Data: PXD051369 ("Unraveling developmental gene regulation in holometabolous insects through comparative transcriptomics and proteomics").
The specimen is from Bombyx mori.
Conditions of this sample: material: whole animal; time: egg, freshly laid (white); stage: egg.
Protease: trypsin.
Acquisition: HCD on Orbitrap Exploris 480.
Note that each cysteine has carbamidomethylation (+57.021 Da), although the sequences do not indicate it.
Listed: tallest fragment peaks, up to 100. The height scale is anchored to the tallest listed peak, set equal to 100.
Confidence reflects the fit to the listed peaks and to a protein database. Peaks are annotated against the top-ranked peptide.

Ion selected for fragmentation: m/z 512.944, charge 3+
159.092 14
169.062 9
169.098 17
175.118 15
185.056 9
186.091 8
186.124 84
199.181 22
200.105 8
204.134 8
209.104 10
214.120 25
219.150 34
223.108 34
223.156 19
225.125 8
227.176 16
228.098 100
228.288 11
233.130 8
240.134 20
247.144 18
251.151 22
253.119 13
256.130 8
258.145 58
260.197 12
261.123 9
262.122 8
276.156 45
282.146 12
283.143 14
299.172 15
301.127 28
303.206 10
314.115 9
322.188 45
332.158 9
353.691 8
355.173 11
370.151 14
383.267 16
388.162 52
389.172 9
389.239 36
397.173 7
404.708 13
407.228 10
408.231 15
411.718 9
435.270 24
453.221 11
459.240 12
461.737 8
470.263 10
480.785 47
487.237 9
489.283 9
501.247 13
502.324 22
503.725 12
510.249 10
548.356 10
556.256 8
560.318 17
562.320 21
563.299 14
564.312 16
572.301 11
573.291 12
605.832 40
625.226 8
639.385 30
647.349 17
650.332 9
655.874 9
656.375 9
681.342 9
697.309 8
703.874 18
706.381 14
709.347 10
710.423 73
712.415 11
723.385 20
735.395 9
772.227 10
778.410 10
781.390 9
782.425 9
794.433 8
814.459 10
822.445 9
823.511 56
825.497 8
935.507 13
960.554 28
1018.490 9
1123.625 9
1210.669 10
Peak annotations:
- a2, 200.11
- b2, 228.10
- y2-18, 258.15
- y2, 276.16
- a3, 299.17
- int. HIA, 322.19
- int. SYH-18, 370.15
- int. SYH, 388.16
- y3, 389.24
- b4-17, 397.17
- int. IAHL, 435.27
- y8^2, 480.79
- int. SYHI, 501.25
- y4, 502.32
- y9^2, 562.32
- y10^2, 605.83
- y5, 639.39
- y12-17^2, 703.87
- y6, 710.42
- y7, 823.51
- y8, 960.55
- b9-17, 1018.49
- y9, 1123.63
- y10, 1210.67
Interpretation: [Acetyl]-ANVSYHIAHLLEK
Confidence: 0.99
PTMs: acetylation on the N-terminus
Formula: C70H109N19O20
Theoretical neutral mass: 1535.8096 Da
Backbone bonds with an ion: 10 of 12
Precursor neutral mass: 1535.810 Da
Residues whose order the peaks leave open: A1-N2, E12-K13